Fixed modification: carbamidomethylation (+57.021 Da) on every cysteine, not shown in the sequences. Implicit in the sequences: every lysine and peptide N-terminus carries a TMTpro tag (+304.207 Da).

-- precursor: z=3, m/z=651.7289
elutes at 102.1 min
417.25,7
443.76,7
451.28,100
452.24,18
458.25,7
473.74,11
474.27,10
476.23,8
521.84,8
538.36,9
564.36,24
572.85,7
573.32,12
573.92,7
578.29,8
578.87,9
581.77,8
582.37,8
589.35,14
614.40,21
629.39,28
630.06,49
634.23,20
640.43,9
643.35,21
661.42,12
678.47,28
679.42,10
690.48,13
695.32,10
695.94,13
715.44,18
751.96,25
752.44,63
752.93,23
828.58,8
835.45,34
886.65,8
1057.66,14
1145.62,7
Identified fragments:
451.28	y1
564.36	y2
678.47	y3
417.25	b5(2+)
473.74	b6(2+)
538.36	b7(2+)
581.77	b8(2+)
695.32	b10(2+)
751.96	b11(2+)
661.42	y3-17
1057.66	b7-18
1145.62	b8-17
572.85	b8-18(2+)
629.39	b9-18(2+)
452.24	y1 iso1
679.42	y3 iso1
Best candidate: VGMQILESLNLK
Posterior probability: 90%
Modifications: only the fixed ones | Chemical formula: C75[13C]14H155N17[15N]4O24S | Calculated mass: 1952.1626 Da | Precursor mass error: +1.2 ppm | Share of listed intensity explained: 44% | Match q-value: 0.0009 | From protein: 4-hydroxy-3-methylbut-2-en-1-yl diphosphate synthase (flavodoxin) (ispG, A0A291QGM1) | Protein positions: 260-271 | Order taken from the database: V1-I5

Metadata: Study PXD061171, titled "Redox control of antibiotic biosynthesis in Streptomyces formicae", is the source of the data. The sample was prepared from Streptomyces formicae. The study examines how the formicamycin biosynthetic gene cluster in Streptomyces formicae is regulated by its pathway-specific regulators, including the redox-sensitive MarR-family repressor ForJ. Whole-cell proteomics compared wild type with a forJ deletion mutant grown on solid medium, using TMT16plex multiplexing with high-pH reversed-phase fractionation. Sample details: material: whole-cell biomass; medium: SFM agar; time: 5 days growth. Peptides were generated by digestion with trypsin. Run on Orbitrap Eclipse, fragmented with CID. Fragment m/z values are accurate only to about 0.5.